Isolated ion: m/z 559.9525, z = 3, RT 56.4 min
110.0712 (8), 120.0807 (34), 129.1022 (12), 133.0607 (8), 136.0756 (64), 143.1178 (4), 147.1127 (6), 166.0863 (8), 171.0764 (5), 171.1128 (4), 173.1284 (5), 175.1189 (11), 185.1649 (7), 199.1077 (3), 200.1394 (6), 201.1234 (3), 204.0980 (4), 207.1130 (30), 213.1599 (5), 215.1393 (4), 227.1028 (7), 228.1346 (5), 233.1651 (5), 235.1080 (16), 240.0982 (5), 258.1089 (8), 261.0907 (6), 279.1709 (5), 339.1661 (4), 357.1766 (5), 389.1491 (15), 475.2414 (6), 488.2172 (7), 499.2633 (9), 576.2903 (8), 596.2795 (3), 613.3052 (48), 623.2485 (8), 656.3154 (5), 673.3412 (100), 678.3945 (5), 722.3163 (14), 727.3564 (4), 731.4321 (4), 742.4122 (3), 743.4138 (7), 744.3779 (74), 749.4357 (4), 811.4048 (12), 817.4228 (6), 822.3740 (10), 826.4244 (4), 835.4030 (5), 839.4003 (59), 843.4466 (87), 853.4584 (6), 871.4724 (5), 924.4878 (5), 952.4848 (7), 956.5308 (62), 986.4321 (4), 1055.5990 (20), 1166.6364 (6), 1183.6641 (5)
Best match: YAMEQVIVAPTHYR, probability 99%
Modified residues: none | Chemical formula: C76H116N20O21S | Precursor error: +0.7 ppm | Cleavages seen: 10 of 13 | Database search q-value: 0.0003 | Neutral mass: 1676.836 Da | Order taken from the database: Y1-A2, M3-E4, H12-Y13
Annotation: Imm-H at 110.0712, Imm-Y at 136.0756, int VA-CO at 143.1178, int VA at 171.1128, y1 at 175.1189, int VI-CO at 185.1649, int PT at 199.1077, int QV-CO at 200.1394, a2 at 207.1130, int VI at 213.1599, int QV at 228.1346, b2 at 235.1080, int EQ-H2O at 240.0982, int EQ at 258.1089, int ME at 261.0907, int EQV-H2O at 339.1661, int EQV at 357.1766, int MEQ at 389.1491, y3 at 475.2414, int MEQV at 488.2172, y4 at 576.2903, b5 at 623.2485, y5-NH3 at 656.3154, y5 at 673.3412, b6 at 722.3163, y6-NH3 at 727.3564, y6 at 744.3779, y7-NH3 at 826.4244, b7 at 835.4030, y7 at 843.4466, y8 at 956.5308, y9 at 1055.5990, y10-NH3 at 1166.6364, y10 at 1183.6641

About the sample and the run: Proteolysis was carried out with trypsin. Note that the instrument was Orbitrap Exploris 480.